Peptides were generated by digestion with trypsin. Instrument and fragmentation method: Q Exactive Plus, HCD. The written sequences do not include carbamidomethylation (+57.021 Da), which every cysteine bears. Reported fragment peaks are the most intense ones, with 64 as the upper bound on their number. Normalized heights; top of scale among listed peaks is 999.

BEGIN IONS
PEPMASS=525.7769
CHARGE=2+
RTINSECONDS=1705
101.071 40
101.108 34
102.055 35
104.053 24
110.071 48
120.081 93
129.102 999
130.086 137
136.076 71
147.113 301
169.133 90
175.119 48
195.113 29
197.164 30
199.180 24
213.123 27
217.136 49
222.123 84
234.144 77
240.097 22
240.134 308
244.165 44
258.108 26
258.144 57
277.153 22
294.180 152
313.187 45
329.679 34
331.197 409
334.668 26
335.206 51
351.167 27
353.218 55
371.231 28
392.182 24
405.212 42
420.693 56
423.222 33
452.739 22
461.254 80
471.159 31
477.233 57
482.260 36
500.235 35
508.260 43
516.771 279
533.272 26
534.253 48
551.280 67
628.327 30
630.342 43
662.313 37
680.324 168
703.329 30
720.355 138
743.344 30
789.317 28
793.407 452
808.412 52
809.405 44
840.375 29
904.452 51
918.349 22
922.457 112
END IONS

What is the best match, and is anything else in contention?
EKLEQEFK
Probability correct: 99%
Not ruled out: -

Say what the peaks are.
{"immonium Q": 101.071, "immonium K": 101.108, "a1": 102.055, "immonium F": 120.081, "y1-H2O": 129.102, "y1-NH3": 130.086, "y1": 147.113, "int. EQ-H2O": 240.097, "b2-H2O": 240.134, "int. EQ": 258.108, "b2": 258.144, "y2-NH3": 277.153, "y2": 294.180, "b3-H2O": 353.218, "b3": 371.231, "y3-H2O": 405.212, "y3": 423.222, "y7-NH3(2+)": 452.739, "y7(2+)": 461.254, "b4-H2O": 482.260, "int. LEQE": 500.235, "parent-H2O(2+)": 516.771, "y4-H2O": 533.272, "y4-NH3": 534.253, "y4": 551.280, "b5": 628.327, "y5-H2O": 662.313, "y5": 680.324, "y6": 793.407}